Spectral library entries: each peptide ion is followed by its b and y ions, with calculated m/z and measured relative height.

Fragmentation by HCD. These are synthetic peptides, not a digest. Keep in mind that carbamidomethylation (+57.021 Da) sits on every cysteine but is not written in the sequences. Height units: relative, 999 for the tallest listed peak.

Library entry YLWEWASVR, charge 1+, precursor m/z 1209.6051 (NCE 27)
mz 175.119; int 552; annotation y1
mz 463.234; int 193; annotation b3
mz 592.277; int 323; annotation b4
mz 618.336; int 999; annotation y5
mz 778.356; int 315; annotation b5
mz 849.393; int 238; annotation b6

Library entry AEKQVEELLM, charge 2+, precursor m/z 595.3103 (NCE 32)
mz 150.058; int 860; annotation y1
mz 201.087; int 101; annotation b2
mz 263.142; int 701; annotation y2
mz 329.182; int 90; annotation b3
mz 343.179; int 65; annotation b6^2
mz 407.701; int 233; annotation b7^2
mz 457.241; int 234; annotation b4
mz 464.243; int 75; annotation b8^2
mz 556.309; int 193; annotation b5
mz 685.352; int 236; annotation b6
mz 814.394; int 999; annotation b7
mz 927.478; int 879; annotation b8
mz 989.534; int 47; annotation y8
mz 1040.562; int 88; annotation b9

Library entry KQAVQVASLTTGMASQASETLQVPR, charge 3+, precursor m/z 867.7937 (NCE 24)
mz 175.119; int 86; annotation y1
mz 257.161; int 61; annotation b2
mz 272.172; int 999; annotation y2
mz 371.240; int 333; annotation y3
mz 406.735; int 52; annotation b8^2
mz 499.299; int 176; annotation y4
mz 592.835; int 69; annotation b12^2
mz 612.383; int 86; annotation y5
mz 693.874; int 97; annotation b14^2
mz 713.430; int 208; annotation y6
mz 725.430; int 94; annotation b7
mz 737.390; int 103; annotation b15^2
mz 788.393; int 80; annotation y15^2
mz 801.419; int 125; annotation b16^2
mz 836.938; int 136; annotation b17^2
mz 929.505; int 432; annotation y8
mz 995.499; int 71; annotation b20^2
mz 1000.542; int 365; annotation y9
mz 1026.594; int 102; annotation b10
mz 1052.041; int 67; annotation b21^2
mz 1116.070; int 177; annotation b22^2
mz 1128.601; int 139; annotation y10
mz 1165.605; int 246; annotation b23^2
mz 1215.633; int 203; annotation y11
mz 1286.670; int 79; annotation y12
mz 1386.741; int 78; annotation b14
mz 1474.732; int 73; annotation y14

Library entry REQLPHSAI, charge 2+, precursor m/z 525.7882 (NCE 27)
mz 132.102; int 44; annotation y1
mz 203.139; int 25; annotation y2
mz 264.150; int 14; annotation b4^2
mz 286.151; int 14; annotation b2
mz 290.171; int 62; annotation y3
mz 312.677; int 31; annotation b5^2
mz 381.206; int 723; annotation b6^2
mz 414.210; int 38; annotation b3
mz 424.722; int 999; annotation b7^2
mz 427.230; int 50; annotation y4
mz 460.241; int 708; annotation b8^2
mz 524.283; int 218; annotation y5
mz 527.294; int 446; annotation b4
mz 624.346; int 88; annotation b5
mz 637.367; int 8; annotation y6
mz 761.405; int 274; annotation b6
mz 848.437; int 16; annotation b7
mz 894.468; int 5; annotation y8
mz 919.474; int 7; annotation b8

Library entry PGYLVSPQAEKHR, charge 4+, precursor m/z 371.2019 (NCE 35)
mz 155.081; int 506; annotation b2
mz 175.119; int 807; annotation y1
mz 289.159; int 182; annotation y7^3
mz 312.178; int 226; annotation y2
mz 318.145; int 999; annotation b3
mz 431.229; int 600; annotation b4
mz 433.236; int 541; annotation y7^2
mz 440.273; int 183; annotation y3
mz 476.752; int 238; annotation y8^2
mz 530.297; int 125; annotation b5
mz 569.315; int 213; annotation y4
mz 640.353; int 605; annotation y5
mz 768.411; int 323; annotation y6

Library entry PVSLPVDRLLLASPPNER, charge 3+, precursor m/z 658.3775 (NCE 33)
mz 175.119; int 49; annotation y1
mz 197.128; int 173; annotation b2
mz 284.160; int 186; annotation b3
mz 304.162; int 4; annotation y2
mz 306.659; int 32; annotation y5^2
mz 397.245; int 34; annotation b4
mz 432.751; int 4; annotation b8^2
mz 489.293; int 16; annotation b9^2
mz 515.257; int 30; annotation y4
mz 545.835; int 9; annotation b10^2
mz 602.377; int 4; annotation b11^2
mz 612.310; int 105; annotation y5
mz 633.370; int 135; annotation y11^2
mz 690.883; int 13; annotation y12^2
mz 699.342; int 73; annotation y6
mz 740.418; int 20; annotation y13^2
mz 770.379; int 80; annotation y7
mz 788.944; int 842; annotation y14^2
mz 845.486; int 117; annotation y15^2
mz 883.463; int 59; annotation y8
mz 889.002; int 999; annotation y16^2
mz 938.536; int 198; annotation y17^2
mz 977.578; int 5; annotation b9
mz 996.547; int 18; annotation y9
mz 1090.662; int 15; annotation b10
mz 1109.631; int 19; annotation y10
mz 1274.783; int 4; annotation b12

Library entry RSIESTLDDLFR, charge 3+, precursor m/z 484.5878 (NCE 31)
mz 175.119; int 88; annotation y1
mz 218.139; int 4; annotation y3^2
mz 243.637; int 24; annotation b4^2
mz 244.140; int 16; annotation b2
mz 287.153; int 8; annotation b5^2
mz 322.187; int 163; annotation y2
mz 333.166; int 6; annotation y5^2
mz 357.224; int 163; annotation b3
mz 389.708; int 23; annotation y6^2
mz 435.271; int 261; annotation y3
mz 486.267; int 268; annotation b4
mz 550.298; int 349; annotation y4
mz 573.299; int 151; annotation b5
mz 639.322; int 9; annotation b11^2
mz 665.325; int 999; annotation y5
mz 674.347; int 521; annotation b6
mz 778.409; int 208; annotation y6
mz 787.431; int 38; annotation b7
mz 879.457; int 27; annotation y7
mz 902.458; int 10; annotation b8
mz 966.489; int 18; annotation y8
mz 1017.485; int 28; annotation b9
mz 1130.569; int 3; annotation b10

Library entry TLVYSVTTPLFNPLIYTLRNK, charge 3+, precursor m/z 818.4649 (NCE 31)
mz 147.113; int 121; annotation y1
mz 215.139; int 999; annotation b2
mz 261.156; int 70; annotation y2
mz 314.207; int 370; annotation b3
mz 417.257; int 43; annotation y3
mz 477.271; int 46; annotation b4
mz 564.303; int 42; annotation b5
mz 616.362; int 65; annotation y10^2
mz 631.389; int 102; annotation y5
mz 689.896; int 65; annotation y11^2
mz 794.452; int 280; annotation y6
mz 794.964; int 818; annotation y13^2
mz 845.488; int 200; annotation y14^2
mz 896.012; int 304; annotation y15^2
mz 907.536; int 99; annotation y7
mz 945.546; int 163; annotation y16^2
mz 989.062; int 196; annotation y17^2
mz 1070.594; int 170; annotation y18^2
mz 1117.673; int 366; annotation y9
mz 1231.716; int 232; annotation y10
mz 1378.784; int 105; annotation y11
mz 1588.921; int 213; annotation y13

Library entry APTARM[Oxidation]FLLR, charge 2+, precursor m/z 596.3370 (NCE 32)
mz 169.097; int 128; annotation b2
mz 175.119; int 999; annotation y1
mz 270.145; int 68; annotation b3
mz 288.203; int 65; annotation y2
mz 341.182; int 37; annotation b4
mz 396.197; int 33; annotation b7^2
mz 401.287; int 37; annotation y3
mz 452.739; int 51; annotation b8^2
mz 461.768; int 21; annotation y7^2
mz 497.283; int 111; annotation b5
mz 512.292; int 48; annotation y8^2
mz 548.355; int 109; annotation y4
mz 695.391; int 64; annotation y5
mz 791.387; int 25; annotation b7
mz 904.471; int 93; annotation b8
mz 1017.555; int 145; annotation b9